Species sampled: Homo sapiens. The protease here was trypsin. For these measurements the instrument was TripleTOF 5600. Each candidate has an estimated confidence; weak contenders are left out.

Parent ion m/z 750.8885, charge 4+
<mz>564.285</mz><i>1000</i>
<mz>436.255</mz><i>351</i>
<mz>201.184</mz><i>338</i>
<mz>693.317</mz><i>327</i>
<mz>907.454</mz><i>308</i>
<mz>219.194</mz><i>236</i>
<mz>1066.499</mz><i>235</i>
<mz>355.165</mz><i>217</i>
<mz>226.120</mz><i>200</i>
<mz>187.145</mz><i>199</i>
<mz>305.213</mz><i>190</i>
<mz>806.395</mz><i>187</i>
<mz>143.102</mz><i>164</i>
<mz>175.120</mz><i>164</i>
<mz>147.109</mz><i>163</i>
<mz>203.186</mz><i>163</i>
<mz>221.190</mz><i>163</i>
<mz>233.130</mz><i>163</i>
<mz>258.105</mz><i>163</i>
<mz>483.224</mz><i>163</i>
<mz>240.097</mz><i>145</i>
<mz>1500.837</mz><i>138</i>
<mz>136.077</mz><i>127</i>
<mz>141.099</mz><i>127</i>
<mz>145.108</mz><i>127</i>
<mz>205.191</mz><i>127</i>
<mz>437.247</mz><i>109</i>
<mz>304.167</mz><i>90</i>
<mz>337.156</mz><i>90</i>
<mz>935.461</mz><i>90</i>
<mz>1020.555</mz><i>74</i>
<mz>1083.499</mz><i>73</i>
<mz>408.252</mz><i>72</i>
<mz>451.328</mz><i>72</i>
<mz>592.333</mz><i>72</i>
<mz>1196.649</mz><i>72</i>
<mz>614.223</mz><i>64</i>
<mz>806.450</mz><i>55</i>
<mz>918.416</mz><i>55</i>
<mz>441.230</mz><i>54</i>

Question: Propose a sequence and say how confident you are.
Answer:
* [+304.2054]-MQQENMK[+304.2054]PQEQLTLEPYER (prob. 99%)

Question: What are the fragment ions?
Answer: 175.120 y1 +R | 304.167 y2 +E | 564.285 y4 +PY | 693.317 y5 +E | 806.395 y6 +L | 907.454 y7 +T | 1020.555 y8 +L | 436.255 b1 +[+304.2054]-M | 935.461 b5 | 1066.499 b6 +M | 918.416 b5-NH3 | 408.252 a1 | 226.120 int PQ | 355.165 int PQE | 483.224 int PQEQ | 136.077 immonium Y | 305.213 tag ion